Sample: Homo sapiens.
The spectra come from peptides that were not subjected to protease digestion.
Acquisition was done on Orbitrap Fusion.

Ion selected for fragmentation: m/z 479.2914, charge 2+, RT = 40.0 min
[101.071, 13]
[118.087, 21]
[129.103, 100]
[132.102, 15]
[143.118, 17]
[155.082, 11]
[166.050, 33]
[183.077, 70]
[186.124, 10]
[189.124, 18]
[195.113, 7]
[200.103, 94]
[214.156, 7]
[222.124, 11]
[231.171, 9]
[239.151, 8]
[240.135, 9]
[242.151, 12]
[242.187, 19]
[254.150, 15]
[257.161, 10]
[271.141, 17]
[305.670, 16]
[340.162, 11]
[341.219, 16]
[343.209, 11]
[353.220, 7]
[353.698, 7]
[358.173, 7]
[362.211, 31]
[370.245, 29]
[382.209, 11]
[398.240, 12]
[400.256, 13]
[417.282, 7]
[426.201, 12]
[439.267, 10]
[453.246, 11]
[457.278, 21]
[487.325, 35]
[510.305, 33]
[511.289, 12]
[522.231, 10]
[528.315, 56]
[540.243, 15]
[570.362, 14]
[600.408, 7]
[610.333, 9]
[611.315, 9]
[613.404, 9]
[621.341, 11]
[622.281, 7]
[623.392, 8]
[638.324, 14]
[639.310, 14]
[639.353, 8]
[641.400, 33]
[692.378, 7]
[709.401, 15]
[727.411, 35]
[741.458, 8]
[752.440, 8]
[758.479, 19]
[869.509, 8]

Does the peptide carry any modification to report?
None.

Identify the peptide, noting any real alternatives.
- AQASIKQLV (prob. 99%)

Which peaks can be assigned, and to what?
[(118.087, "y1"), (231.171, "y2"), (487.325, "y4"), (600.408, "y5"), (758.479, "y7"), (200.103, "b2"), (271.141, "b3"), (358.173, "b4"), (727.411, "b7"), (341.219, "y3-H2O"), (741.458, "y7-NH3"), (869.509, "y8-NH3"), (183.077, "b2-NH3"), (340.162, "b4-H2O"), (453.246, "b5-H2O"), (709.401, "b7-H2O"), (370.245, "int IKQ"), (400.256, "int ASIK"), (457.278, "int SIKQ"), (101.071, "Imm-Q")]